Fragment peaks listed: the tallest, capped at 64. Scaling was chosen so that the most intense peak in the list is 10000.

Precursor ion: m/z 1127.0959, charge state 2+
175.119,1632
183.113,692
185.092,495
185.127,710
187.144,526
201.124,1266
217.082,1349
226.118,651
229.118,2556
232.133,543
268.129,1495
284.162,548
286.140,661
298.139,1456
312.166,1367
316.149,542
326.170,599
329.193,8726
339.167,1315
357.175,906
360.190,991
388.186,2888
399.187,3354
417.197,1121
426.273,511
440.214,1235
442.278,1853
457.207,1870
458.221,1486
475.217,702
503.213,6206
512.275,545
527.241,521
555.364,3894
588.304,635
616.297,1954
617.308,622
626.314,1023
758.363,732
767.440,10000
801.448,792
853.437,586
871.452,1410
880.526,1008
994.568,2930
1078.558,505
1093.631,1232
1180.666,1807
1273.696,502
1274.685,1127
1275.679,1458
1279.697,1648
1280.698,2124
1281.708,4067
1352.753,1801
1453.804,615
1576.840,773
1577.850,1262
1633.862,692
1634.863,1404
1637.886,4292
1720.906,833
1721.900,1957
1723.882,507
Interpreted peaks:
ion	m/z
y1 +R	175.119
y3 +PG	329.193
y4 +L	442.278
y5 +L	555.364
y7 +PD	767.440
y8 +I	880.526
y9 +N	994.568
y10 +V	1093.631
y11 +S	1180.666
y12 +T	1281.708
y13 +A	1352.753
y14 +T	1453.804
y16 +PS	1637.886
b3 +[-17.0265]-QYL	388.186
b4 +D	503.213
b5 +L	616.297
y3-17	312.166
a3	360.190
a4	475.217
a5	588.304
internal-PS	185.092
internal-LD-28	201.124
internal-LD	229.118
internal-PST-18	268.129
internal-PST	286.140
internal-DLP	326.170
internal-PSTA	357.175
internal-NIPD	440.214
internal-PSTAT	458.221
Putative peptide: [-17.0265]-QYLDLPSTATSVNIPDLLPGR
Probability: 99%
Modifications: cyclisation to pyroglutamate on the N-terminus
Precursor mass error: +3.7 ppm
Intensity explained: 66%
Bonds covered: 15 of 20
Taxon: Homo sapiens
Measured neutral mass: 2252.177 Da
Order not fixed by the main ion series: Q1-L3, P6-S7, P15-D16, P19-G20

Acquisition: Material from Homo sapiens was analysed. For these spectra the fragmentation method was HCD.